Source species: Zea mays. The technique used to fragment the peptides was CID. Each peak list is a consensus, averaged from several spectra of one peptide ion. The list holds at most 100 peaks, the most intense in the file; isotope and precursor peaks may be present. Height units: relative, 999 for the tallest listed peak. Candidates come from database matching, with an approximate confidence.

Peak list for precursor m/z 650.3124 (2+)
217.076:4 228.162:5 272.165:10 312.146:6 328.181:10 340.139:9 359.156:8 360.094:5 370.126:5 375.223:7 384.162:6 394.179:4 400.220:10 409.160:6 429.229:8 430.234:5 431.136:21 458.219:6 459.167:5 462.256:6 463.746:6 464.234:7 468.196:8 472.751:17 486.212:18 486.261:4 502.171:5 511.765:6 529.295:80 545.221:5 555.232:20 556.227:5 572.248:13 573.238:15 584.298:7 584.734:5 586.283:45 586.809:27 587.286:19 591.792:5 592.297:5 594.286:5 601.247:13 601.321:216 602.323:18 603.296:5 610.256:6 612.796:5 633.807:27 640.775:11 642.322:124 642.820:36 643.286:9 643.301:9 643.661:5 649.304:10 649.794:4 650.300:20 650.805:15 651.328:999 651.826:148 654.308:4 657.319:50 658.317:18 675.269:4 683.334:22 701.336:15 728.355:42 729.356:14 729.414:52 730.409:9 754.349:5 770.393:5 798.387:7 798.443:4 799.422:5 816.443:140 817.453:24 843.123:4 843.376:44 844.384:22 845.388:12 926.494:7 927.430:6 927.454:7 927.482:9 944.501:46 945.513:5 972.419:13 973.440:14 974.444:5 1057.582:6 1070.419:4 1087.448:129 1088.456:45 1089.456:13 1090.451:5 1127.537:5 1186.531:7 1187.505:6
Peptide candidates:
  IVDEDAAGEQPR [99%]
Fragment assignments:
y10 1087.448
y6 657.319
y5 586.283
y10 13C 1088.456
y8 843.376
y7 728.355
y8 13C 844.384
internal DEDA 431.136
p^2 650.300
y5 13C 587.286
y6 13C 658.317
p^2 13C 650.805
y7 13C 729.356
b5 572.248
y9 972.419
y10 13C2 1089.456
y8 13C2 845.388
b3 328.181
y2 272.165
y3 400.220
b6 643.286
y11 1186.531
y10 13C3 1090.451
internal DED 360.094
internal VDED 459.167
y10-NH3 1070.419